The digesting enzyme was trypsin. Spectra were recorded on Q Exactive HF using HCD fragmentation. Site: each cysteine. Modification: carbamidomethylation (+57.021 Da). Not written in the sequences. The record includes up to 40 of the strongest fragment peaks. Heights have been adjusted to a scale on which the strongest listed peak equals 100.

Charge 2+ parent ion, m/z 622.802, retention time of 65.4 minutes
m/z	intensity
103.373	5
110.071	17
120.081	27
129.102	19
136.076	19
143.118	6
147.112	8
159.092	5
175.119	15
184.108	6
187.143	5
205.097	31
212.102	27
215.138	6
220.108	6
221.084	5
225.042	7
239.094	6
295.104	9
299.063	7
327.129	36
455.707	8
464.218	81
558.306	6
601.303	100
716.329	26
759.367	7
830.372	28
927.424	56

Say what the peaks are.
  175.119 y(1)
  601.303 y(6)
  716.329 y(7)
  830.372 y(8)
  927.424 y(9)
  464.218 y(9)++
  205.097 b(2)
  455.707 y(9)-NH3++
  184.108 internal-PN-CO
  212.102 internal-PN
  327.129 internal-PND
  120.081 immonium F

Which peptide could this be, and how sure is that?
FGLPNDPTNGGR, probability 99%

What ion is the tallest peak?
The ion y(6) accounts for m/z 601.303: the last 6 residues (PTNGGR), charge 1+.